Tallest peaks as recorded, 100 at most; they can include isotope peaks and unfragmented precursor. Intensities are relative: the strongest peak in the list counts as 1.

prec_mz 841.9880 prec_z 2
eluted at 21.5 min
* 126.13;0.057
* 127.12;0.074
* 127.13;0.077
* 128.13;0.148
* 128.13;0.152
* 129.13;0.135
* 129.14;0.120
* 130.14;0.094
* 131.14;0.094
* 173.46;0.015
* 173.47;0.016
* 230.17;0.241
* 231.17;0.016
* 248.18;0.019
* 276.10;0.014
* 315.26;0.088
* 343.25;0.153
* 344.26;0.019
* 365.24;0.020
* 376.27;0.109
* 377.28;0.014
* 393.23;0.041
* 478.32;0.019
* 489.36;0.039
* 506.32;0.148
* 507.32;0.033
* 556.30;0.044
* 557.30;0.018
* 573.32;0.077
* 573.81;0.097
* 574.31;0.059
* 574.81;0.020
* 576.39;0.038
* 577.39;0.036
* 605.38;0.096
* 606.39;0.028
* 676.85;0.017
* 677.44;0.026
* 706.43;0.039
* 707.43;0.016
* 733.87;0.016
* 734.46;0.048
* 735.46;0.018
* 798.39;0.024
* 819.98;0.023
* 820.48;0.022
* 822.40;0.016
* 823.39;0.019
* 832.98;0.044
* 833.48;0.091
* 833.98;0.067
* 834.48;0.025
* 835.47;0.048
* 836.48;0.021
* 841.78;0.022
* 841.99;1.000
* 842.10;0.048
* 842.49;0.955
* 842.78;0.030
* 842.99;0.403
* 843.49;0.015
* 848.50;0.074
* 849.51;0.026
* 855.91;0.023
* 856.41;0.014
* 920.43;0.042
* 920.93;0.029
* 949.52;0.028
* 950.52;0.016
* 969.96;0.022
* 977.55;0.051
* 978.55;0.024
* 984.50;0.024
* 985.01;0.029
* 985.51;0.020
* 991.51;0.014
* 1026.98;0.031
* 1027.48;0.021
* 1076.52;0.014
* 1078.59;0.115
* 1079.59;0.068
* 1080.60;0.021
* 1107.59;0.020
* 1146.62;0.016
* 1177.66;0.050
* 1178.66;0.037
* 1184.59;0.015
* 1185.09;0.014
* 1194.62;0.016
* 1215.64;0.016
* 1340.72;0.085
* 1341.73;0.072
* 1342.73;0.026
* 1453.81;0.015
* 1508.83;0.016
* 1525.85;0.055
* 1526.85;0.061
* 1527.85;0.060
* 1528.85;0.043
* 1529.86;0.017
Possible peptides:
* (+229.16)-IYVTENGTSLK(+229.16): 0.99
Mods: a TMT 6/10/11-plex tag on the N-terminus and a TMT 6/10/11-plex tag on K11
Formula: C70[13C]8H129N15[15N]2O23
Mass error: -2.5 ppm
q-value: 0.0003
From protein: beta-glucosidase (CTHT_0070390, G0SHK8)
Residues: 373-383
Taxon: Chaetomium thermophilum
Precursor neutral mass: 1681.961 Da
Order taken from the database: none
Marked peaks: 376.27 [y1], 489.36 [y2], 576.39 [y3], 677.44 [y4], 734.46 [y5], 848.50 [y6], 977.55 [y7], 1078.59 [y8], 1177.66 [y9], 1340.72 [y10], 343.25 [b1], 506.32 [b2], 605.38 [b3], 706.43 [b4], 835.47 [b5], 949.52 [b6], 1107.59 [b8], 1194.62 [b9], 315.26 [a1], 478.32 [a2], 1079.59 [a8], 832.98 [precursor-H2O(2+)], 833.48 [precursor-NH3(2+)], 841.99 [precursor(2+)], 230.17 [intact tag], 126.13 [reporter ion], 127.12 [reporter ion], 127.13 [reporter ion], 128.13 [reporter ion], 128.13 [reporter ion], 129.13 [reporter ion], 129.14 [reporter ion], 130.14 [reporter ion], 131.14 [reporter ion], 231.17 [intact tag iso1], 344.26 [b1 iso1], 377.28 [y1 iso1], 507.32 [b2 iso1], 606.39 [b3 iso1], 707.43 [b4 iso1], 735.46 [y5 iso1], 833.98 [precursor-NH3(2+) iso1], 834.48 [precursor-NH3(2+) iso2], 836.48 [b5 iso1], 842.49 [precursor(2+) iso1], 842.99 [precursor(2+) iso2], 843.49 [precursor(2+) iso3], 849.51 [y6 iso1], 950.52 [b6 iso1], 978.55 [y7 iso1], 1080.60 [a8 iso1], 1178.66 [y9 iso1], 1341.73 [y10 iso1], 1342.73 [y10 iso2]

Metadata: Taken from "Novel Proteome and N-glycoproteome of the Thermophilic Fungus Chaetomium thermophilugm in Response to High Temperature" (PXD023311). organism=Thermochaetoides thermophila. Conditions of this sample: strain: CGMCC 3.17990; material: mycelium; medium: CCM medium; time: 3 days growth; temperature: 30, 50 and 55 °C mixed in one TMT set; fraction: 11. Protein cleavage by trypsin. Instrument used: Q Exactive Plus. Fragmentation used: HCD.